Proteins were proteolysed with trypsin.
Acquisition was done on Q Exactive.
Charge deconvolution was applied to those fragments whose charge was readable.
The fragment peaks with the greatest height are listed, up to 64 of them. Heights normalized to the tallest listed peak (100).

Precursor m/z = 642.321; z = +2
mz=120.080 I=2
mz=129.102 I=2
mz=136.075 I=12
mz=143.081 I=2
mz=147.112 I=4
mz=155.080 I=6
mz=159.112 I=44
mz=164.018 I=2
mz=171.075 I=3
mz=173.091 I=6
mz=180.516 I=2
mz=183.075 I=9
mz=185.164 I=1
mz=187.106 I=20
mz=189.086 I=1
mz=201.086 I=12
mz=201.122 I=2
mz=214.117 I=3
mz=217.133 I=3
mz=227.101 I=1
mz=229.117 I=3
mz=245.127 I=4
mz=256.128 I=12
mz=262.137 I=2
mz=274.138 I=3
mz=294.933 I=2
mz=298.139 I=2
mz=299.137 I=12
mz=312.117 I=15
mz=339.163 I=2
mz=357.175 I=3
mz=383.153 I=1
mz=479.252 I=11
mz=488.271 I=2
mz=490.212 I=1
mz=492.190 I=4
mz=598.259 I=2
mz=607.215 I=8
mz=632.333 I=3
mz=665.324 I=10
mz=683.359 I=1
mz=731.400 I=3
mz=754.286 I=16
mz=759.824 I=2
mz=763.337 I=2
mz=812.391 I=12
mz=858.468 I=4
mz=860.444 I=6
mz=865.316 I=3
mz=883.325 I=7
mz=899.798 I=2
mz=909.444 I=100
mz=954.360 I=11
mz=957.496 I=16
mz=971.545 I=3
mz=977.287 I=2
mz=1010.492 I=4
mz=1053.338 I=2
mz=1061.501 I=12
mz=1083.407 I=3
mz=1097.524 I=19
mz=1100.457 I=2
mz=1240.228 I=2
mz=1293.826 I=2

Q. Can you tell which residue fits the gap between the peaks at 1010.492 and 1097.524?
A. They sit 87.032 apart, and that matches serine (S) (residue mass 87.032).

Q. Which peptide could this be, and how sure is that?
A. SVSTPFMNTTAK (firm, 99%)

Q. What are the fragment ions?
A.
- y8, 909.444
- a2, 159.112
- b2, 187.106
- y10, 1097.524
- y7, 812.391
- b3-H2O, 256.128
- y6, 665.324
- internal-TA, 173.091
- internal-TA-H2O, 155.080
- internal-PF, 245.127
- y1, 147.112
- y9, 1010.492
- internal-ST-H2O, 171.075
- b3, 274.138
- internal-PF-CO, 217.133
- b4-H2O, 357.175
- y1-H2O, 129.102
- y2-NH3, 201.122
- F immonium, 120.080
- internal-PFMN, 490.212
- internal-ST, 189.086

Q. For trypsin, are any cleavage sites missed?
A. Count: 0.

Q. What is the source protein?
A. Nitrate reductase [NADH] 2 (NIA2, P11035), residues 532 to 543 (other genes whose proteins hold it: 3).